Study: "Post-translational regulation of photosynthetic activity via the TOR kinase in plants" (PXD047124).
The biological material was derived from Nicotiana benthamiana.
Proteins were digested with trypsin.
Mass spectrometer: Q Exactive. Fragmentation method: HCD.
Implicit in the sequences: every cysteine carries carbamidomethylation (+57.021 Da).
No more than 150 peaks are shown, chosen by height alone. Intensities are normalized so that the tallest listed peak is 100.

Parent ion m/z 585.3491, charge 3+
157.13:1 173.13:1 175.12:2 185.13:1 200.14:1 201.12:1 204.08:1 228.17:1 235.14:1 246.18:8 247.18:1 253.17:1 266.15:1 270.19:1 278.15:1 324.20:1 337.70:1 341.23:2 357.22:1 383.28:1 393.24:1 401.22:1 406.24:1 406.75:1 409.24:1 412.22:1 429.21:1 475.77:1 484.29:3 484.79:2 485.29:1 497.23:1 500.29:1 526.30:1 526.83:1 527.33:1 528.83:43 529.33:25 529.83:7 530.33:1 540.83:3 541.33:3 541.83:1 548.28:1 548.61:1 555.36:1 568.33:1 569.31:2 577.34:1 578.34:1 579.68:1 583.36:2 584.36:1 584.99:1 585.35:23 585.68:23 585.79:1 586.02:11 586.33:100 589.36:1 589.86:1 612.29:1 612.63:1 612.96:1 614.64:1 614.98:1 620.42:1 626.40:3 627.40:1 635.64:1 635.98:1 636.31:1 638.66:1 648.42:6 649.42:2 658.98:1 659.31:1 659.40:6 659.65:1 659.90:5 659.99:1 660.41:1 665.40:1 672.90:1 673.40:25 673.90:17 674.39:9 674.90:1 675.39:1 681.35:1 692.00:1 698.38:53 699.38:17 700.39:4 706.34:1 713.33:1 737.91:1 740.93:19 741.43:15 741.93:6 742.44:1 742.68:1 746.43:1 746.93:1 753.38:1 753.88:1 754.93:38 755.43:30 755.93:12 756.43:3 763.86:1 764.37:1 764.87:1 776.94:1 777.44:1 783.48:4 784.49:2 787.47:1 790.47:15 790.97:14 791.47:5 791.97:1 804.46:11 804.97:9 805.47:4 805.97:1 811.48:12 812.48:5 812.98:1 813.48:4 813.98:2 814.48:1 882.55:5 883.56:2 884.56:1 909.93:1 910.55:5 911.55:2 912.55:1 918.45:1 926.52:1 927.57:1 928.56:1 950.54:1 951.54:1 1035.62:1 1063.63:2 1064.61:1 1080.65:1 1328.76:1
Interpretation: ALRLEDLRIPPAYVK
Posterior probability: 0.99
PTMs: none | Precursor error: +0.2 ppm | Explained intensity: 61% | Bond coverage: 11 of 14 | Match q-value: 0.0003 | Observed mass: 1753.025 Da
Ions assigned:
b6	698.38
y9^2	528.83
b13^2	754.93
b13^2+i	755.43
b12^2	673.40
y9^2+i	529.33
p^3+i	585.68
p^3	585.35
b6+i	699.38
b12^2+i	673.90
b13^2+2i	755.93
b7	811.48
p^3+2i	586.02
b14^2	804.46
b14^2+i	804.97
y6	674.39
y2	246.18
y9^2+2i	529.83
b7+i	812.48
b14^2+2i	805.47
b6+2i	700.39
b9^2	540.83
b8^2	484.29
b9^2+i	541.33
b13^2+3i	756.43
b5	583.36
b9-NH3	1063.63
b3	341.23
b8^2+i	484.79
y2-H2O	228.17
y3	409.24
a2	157.13
b8-NH3	950.54
y6+i	675.39
y7	787.47
b3-NH3	324.20
internal LR	270.19
y9^2+3i	530.33
b2	185.13
y13-NH3^2+i	777.44
y2+i	247.18
y5	577.34
b14^2+3i	805.97
b9^2+2i	541.83
y13-NH3^2	776.94
b8^2+2i	485.29
internal PPA	266.15
b5+i	584.36
b8-NH3+i	951.54
internal LRL	383.28
y6^2	337.70
b13-NH3^2	746.43
b6-NH3	681.35
b7^2	406.24
b10^2	589.36
b13-NH3^2+i	746.93
b7^2+i	406.75
b10^2+i	589.86
p-NH3^3	579.68
b12-NH3	1328.76
y5+i	578.34
b8-NH3^2	475.77
b9	1080.65
a5	555.36